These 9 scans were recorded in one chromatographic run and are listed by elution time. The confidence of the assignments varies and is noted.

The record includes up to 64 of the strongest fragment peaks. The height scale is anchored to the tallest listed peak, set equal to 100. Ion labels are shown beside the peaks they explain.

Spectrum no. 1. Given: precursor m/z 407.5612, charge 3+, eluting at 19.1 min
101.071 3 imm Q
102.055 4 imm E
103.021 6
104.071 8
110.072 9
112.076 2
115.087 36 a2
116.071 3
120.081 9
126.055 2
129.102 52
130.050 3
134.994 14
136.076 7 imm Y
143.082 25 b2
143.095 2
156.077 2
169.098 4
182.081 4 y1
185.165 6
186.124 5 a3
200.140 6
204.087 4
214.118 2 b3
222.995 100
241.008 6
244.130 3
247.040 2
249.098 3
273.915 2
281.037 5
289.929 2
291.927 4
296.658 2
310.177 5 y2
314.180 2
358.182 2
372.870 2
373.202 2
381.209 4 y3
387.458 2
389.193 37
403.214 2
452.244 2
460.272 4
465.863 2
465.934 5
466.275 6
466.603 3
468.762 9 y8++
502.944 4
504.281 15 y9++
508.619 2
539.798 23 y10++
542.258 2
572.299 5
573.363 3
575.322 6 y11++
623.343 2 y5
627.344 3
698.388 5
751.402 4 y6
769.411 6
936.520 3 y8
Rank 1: AAAAGKQELAKY
Confidence in the match: 0.99
Backbone bonds with an ion: 9 of 11
Protein match: Somatostatin (SST, P61278)
Species: Homo sapiens
Order not fixed by the main ion series: G5-K6, E8-L9

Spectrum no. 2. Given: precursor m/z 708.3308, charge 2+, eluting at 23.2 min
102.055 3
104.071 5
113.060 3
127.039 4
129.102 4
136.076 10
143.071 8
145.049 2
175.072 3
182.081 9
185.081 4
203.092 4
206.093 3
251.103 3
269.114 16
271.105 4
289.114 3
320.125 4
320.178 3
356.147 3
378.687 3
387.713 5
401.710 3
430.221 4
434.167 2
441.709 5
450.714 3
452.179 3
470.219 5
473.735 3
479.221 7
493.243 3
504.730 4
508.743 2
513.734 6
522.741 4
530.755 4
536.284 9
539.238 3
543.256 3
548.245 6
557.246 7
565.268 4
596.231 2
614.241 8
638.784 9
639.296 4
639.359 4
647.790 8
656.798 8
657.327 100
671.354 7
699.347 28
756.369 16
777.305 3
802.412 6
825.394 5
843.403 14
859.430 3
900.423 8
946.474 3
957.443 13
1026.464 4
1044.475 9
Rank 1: unassigned

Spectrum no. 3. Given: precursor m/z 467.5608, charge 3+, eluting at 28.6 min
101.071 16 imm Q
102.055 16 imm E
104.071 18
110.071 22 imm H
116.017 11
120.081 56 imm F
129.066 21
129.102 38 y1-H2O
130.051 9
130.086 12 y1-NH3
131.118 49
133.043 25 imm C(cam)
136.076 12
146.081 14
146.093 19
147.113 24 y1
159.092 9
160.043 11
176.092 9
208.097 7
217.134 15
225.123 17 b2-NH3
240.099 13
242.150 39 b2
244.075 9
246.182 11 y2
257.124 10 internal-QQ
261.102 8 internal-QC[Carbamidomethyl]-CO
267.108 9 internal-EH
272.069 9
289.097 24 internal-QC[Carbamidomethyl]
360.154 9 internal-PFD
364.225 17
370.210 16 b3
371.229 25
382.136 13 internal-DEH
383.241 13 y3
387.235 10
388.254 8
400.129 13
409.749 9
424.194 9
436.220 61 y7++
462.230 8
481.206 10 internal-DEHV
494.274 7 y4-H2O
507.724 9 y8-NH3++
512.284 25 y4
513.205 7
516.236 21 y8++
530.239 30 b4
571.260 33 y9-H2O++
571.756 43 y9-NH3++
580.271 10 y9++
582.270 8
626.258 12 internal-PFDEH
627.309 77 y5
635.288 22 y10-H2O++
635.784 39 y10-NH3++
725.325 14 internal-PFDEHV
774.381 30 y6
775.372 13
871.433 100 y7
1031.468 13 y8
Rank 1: LQQC[Carbamidomethyl]PFDEHVK
Confidence in the match: 0.99
Backbone bonds with an ion: 9 of 10
Protein match: Albumin (ALB, P02769)
Species: Bos taurus
Order not fixed by the main ion series: L1-Q2

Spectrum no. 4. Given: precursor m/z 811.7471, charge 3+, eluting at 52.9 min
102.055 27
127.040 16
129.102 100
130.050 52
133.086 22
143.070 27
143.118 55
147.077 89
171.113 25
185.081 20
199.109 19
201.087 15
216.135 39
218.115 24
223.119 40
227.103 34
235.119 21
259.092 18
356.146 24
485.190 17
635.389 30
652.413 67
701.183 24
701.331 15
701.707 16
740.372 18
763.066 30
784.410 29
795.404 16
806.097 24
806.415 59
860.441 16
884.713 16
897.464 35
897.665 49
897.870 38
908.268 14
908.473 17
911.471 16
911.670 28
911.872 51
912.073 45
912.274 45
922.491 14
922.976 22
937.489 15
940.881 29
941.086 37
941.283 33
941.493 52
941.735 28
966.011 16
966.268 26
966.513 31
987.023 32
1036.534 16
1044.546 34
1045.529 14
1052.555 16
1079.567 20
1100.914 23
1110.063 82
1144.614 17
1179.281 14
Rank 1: no reliable match

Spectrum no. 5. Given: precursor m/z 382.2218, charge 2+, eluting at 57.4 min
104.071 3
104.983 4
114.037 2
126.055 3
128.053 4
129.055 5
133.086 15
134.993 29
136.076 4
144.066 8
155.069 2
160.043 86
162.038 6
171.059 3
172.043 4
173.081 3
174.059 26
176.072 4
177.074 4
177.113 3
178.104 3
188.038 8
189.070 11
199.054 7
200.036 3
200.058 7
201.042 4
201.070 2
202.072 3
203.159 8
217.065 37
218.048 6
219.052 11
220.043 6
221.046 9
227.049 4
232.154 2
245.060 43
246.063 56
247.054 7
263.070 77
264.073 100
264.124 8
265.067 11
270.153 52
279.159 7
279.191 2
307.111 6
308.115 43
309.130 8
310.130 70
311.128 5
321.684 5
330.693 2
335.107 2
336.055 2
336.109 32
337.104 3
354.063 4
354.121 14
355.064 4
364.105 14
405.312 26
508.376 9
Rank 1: no peptide assigned

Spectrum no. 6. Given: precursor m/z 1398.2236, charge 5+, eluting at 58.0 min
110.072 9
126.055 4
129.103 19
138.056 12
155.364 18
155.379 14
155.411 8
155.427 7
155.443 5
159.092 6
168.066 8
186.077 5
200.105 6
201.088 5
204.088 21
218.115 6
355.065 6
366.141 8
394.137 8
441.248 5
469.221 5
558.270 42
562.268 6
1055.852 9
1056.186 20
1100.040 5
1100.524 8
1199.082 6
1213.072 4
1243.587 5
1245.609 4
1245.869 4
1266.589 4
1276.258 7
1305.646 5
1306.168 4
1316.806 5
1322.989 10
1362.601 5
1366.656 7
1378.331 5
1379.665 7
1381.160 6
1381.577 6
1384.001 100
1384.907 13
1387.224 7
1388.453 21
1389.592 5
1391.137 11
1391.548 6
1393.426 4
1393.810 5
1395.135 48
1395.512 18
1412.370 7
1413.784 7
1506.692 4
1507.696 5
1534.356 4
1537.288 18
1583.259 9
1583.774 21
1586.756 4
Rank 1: unassigned

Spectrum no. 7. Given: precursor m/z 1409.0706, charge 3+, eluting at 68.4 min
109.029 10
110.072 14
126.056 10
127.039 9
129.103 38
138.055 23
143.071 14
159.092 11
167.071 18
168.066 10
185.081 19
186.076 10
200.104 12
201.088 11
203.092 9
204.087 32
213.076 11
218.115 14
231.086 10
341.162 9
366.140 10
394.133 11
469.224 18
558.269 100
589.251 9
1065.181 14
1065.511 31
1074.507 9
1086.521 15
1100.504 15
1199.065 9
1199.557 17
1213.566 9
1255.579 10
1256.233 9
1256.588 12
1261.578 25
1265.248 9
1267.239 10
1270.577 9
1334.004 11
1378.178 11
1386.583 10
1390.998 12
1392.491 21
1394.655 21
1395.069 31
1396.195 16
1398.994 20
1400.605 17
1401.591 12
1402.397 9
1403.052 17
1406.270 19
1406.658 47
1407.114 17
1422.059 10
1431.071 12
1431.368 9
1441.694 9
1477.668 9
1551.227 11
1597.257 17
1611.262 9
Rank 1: unknown

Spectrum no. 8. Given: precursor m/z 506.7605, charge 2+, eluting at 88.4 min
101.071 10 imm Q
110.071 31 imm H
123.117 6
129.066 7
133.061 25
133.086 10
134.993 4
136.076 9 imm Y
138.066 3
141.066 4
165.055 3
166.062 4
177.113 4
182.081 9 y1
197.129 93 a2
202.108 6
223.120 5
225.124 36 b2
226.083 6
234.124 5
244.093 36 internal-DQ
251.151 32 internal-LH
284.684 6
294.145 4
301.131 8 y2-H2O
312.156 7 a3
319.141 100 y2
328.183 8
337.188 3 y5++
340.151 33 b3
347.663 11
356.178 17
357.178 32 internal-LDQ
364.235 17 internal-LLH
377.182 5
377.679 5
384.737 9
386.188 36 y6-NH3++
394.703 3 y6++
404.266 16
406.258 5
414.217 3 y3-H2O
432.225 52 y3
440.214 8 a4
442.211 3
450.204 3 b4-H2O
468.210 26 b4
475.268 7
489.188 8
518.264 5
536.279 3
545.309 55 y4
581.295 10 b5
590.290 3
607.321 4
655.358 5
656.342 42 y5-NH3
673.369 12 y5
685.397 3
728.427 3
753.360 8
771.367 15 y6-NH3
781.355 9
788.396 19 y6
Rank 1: [Gln->pyro-Glu]-QLDQLLHY
Confidence in the match: 0.95
Backbone bonds with an ion: 6 of 7
Protein match: Secretogranin-1 (CHGB, P05060)
Species: Homo sapiens
Order not fixed by the main ion series: Q1-L2

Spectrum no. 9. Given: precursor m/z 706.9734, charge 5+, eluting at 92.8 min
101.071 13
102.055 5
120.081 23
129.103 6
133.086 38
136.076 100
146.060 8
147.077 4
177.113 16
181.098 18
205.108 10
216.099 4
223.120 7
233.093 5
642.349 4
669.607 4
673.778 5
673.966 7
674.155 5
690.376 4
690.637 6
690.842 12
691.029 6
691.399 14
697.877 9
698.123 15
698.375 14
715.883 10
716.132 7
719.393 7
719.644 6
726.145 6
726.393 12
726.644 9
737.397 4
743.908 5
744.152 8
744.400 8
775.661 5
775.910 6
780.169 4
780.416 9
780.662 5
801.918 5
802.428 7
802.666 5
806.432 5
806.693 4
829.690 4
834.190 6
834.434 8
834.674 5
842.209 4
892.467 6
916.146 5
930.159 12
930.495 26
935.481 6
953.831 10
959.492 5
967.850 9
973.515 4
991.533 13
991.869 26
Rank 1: unknown

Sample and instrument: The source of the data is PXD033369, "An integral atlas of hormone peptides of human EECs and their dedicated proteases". organism=Homo sapiens. Experimental condition: genotype: wild type. No enzymatic digestion preceded the measurement of these peptides. Data were collected on Orbitrap Exploris 480.